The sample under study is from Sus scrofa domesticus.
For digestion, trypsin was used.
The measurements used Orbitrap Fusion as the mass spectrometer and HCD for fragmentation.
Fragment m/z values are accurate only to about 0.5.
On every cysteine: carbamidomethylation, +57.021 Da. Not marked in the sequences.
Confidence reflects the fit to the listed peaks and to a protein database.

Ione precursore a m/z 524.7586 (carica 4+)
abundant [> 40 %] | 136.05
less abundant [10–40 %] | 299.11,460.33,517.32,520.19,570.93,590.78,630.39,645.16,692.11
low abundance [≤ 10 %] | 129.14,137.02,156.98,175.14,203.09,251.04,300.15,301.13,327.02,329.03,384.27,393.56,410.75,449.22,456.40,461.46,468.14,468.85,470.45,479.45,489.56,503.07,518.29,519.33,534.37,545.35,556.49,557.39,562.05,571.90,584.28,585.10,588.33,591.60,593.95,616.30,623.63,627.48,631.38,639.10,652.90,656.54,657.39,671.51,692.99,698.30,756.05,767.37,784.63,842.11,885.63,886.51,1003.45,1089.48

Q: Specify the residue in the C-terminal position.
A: Arginine, symbol R.

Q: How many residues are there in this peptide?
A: The peptide has 19 residues.

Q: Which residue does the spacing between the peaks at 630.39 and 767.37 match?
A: A gap of 136.98 fits histidine (H), residue mass 137.06.

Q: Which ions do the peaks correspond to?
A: {"175.14": "y1 +R", "460.33": "y4 +PTS", "517.32": "y5 +G", "630.39": "y6 +L", "767.37": "y7 +H", "384.27": "y7++", "1089.48": "y11", "545.35": "y11++", "623.63": "y12++ +R", "692.11": "y13++ +H", "756.05": "y14++ +Q", "784.63": "y15++ +G", "842.11": "y16++ +D", "562.05": "y16+++", "885.63": "y17++ +S", "590.78": "y17+++", "645.16": "y18+++ +Y", "299.11": "a2", "520.19": "parent-H2O++++", "136.05": "imm Y", "518.29": "y5 iso1", "631.38": "y6 iso1"}

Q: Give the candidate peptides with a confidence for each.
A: {"YYSDGQHRPGPAHLGPTSR": 0.99}